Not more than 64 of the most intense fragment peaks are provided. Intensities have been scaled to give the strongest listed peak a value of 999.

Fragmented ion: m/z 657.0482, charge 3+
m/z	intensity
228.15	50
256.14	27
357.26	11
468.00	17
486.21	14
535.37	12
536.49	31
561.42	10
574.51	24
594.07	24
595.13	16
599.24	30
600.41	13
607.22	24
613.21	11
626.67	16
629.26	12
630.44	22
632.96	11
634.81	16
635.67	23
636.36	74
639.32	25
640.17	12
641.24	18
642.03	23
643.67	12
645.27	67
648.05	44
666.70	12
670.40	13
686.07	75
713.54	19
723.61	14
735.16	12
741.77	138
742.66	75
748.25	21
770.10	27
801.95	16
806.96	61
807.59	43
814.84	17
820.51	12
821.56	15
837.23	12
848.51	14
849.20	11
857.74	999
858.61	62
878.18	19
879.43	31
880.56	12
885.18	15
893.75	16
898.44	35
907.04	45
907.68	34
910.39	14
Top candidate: [Carbamidomethyl]-VVTELALDTGTVSPLLKR
Chance of being right: 0.85
Modifications: carbamidomethylation on the N-terminus | Elemental formula: C87H153N23O28 | Mass error: -1.4 ppm | Bonds covered: 6 of 17 | Protein's organism: Staphylococcus aureus | Measured neutral mass: 1968.123 Da | Stretches of unproven order: E4-L5, A6-L7, T9-R18
Marked peaks: 228.15: a2, 256.14: b2, 536.49: y10^2, 594.07: y11^2, 599.24: b5, 600.41: b5 isotope, 686.07: y13^2, 806.96: y15^2, 857.74: y16^2, 907.04: y17^2

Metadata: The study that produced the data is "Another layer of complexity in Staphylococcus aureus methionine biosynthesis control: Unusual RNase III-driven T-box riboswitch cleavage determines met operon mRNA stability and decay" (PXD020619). Origin (species): Staphylococcus aureus subsp. aureus str. Newman. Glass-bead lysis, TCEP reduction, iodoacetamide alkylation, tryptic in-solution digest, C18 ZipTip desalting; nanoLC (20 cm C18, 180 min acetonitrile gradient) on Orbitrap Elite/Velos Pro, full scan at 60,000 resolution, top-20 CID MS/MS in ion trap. The proteins had been digested by trypsin. The spectra were recorded with CID fragmentation. Fragment tolerance: 0.5 m/z.